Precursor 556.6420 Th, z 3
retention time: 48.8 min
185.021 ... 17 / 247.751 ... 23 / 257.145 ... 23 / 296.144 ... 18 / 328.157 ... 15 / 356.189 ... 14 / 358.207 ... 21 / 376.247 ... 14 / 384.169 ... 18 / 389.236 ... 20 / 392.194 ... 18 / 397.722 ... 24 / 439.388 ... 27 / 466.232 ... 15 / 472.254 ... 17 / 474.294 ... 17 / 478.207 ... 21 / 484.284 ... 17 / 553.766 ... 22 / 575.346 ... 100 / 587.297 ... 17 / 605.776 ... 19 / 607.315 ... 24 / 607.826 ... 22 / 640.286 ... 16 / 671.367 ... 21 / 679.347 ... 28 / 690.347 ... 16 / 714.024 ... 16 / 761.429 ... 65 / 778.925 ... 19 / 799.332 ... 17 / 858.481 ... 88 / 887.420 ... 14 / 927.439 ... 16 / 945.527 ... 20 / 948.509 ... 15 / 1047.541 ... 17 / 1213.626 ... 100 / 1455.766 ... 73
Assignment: IVGGKPGNSPWTVSLR
P(correct): 99%
Modifications: none
Calculated mass: 1666.9155 Da
Precursor error: -6.8 ppm
Cleavages seen: 8 of 15
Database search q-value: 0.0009
Fragment ions:
* 474.294 = y4
* 575.346 = y5
* 761.429 = y6
* 858.481 = y7
* 945.527 = y8
* 1213.626 = y11
* 607.315 = y11(2+)
* 671.367 = y12(2+)
* 1455.766 = y14
* 358.207 = y3-NH3

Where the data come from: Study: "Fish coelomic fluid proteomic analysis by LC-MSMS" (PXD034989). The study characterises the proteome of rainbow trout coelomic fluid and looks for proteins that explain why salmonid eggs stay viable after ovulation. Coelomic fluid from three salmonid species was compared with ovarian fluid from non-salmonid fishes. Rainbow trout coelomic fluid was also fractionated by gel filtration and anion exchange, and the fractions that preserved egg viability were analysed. Proteolysis was carried out with trypsin. Measured on timsTOF Pro.